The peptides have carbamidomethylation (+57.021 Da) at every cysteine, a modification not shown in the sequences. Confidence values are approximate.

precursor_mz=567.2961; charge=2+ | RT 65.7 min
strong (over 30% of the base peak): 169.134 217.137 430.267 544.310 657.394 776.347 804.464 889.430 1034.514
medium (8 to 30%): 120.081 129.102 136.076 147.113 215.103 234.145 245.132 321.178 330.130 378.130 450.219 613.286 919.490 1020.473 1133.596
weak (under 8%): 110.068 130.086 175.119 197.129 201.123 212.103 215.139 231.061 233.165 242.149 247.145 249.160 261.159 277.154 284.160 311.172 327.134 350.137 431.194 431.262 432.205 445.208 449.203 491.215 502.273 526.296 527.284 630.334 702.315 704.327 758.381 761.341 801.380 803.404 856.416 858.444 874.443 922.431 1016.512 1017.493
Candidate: VN[+0.9840]DFINPVSK [firm, 99%]
Mass error: +1.1 ppm
Neutral mass: 1132.578 Da
Explained peaks:
  1034.514 y(9)
  430.267 y(4)
  544.310 y(5)
  804.464 y(7)
  169.134 internal PV-28
  657.394 y(6)
  919.490 y(8)
  234.145 y(2)
  120.081 imm F
  129.102 y(1)-18
  330.130 b(3)
  378.130 internal N[+0.9840]DF
  147.113 y(1)
  215.103 b(2)
  197.129 internal PV
  527.284 y(5)-17
  231.061 internal N[+0.9840]D
  311.172 internal NPV
  212.103 internal NP
  233.165 internal FI-28
  491.215 internal N[+0.9840]DFI
  130.086 y(1)-17
  1016.512 y(9)-18
  261.159 internal FI
  1017.493 y(9)-17
  284.160 internal PVS
  704.327 b(6)
  526.296 y(5)-18
  801.380 b(7)

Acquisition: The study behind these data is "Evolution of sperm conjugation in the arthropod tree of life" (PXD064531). Conditions of this sample: organism: Cuerna striata; material: spermatostyles (pooled from several males); extract: SDS-PAGE gel slice, in-gel tryptic digest; fraction: gel slice 2. For digestion, trypsin was used. Instrument = Orbitrap Fusion Lumos.